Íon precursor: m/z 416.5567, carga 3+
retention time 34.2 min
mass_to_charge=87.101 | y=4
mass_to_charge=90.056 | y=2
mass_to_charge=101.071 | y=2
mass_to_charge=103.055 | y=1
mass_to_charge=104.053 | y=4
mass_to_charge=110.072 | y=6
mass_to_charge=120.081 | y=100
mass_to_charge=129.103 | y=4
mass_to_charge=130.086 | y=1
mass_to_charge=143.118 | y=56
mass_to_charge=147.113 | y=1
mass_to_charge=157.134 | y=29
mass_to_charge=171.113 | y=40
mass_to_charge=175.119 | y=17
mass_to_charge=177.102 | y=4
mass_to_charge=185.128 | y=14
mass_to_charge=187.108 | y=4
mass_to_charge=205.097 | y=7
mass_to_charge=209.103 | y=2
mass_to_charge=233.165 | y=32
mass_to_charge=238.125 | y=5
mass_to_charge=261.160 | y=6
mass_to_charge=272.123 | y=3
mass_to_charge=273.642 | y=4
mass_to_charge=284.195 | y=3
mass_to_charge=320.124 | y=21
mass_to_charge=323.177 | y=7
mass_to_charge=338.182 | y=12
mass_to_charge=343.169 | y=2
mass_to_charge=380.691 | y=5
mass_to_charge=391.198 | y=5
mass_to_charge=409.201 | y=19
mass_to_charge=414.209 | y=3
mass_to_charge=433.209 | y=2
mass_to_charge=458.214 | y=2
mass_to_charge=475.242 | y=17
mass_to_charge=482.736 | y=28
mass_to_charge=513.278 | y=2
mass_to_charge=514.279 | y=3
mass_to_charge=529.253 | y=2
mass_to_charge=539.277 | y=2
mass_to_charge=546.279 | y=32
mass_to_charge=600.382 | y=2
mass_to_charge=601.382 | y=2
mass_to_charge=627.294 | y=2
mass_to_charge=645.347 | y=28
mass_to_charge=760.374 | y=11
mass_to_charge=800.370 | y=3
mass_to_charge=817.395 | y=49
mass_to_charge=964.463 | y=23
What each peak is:
| m/z | ion |
|---|---|
| 110.072 | immonium H |
| 120.081 | immonium F |
| 143.118 | a2 |
| 157.134 | internal AL-CO |
| 171.113 | b2 |
| 175.119 | y1 |
| 177.102 | internal FG-CO |
| 185.128 | internal AL |
| 205.097 | internal FG |
| 209.103 | internal AH |
| 233.165 | internal LF-CO |
| 238.125 | y3++ |
| 261.160 | internal LF |
| 272.123 | internal GDV |
| 273.642 | y4++ |
| 284.195 | b3 |
| 320.124 | internal FGD |
| 323.177 | y5++ |
| 338.182 | y2 |
| 380.691 | y6++ |
| 409.201 | y7++ |
| 433.209 | internal LFGD |
| 458.214 | y3-NH3 |
| 475.242 | y3 |
| 482.736 | y8++ |
| 529.253 | y4-NH3 |
| 539.277 | y9++ |
| 546.279 | y4 |
| 645.347 | y5 |
| 760.374 | y6 |
| 800.370 | y7-NH3 |
| 817.395 | y7 |
| 964.463 | y8 |
ID: VALFGDVAHYR, probability 0.99
Calculated mass: 1246.6459 Da
Precursor mass error: +1.9 ppm
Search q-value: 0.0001
Protein's organism: Myxococcus xanthus

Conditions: The biological source of the sample is Myxococcus xanthus DK 1622. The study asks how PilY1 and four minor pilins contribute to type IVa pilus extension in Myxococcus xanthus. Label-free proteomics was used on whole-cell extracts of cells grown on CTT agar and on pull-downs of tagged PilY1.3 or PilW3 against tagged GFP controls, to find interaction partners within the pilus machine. Sample conditions: strain: DK1622 derivative. The digest was prepared with trypsin. The instrument was Q Exactive.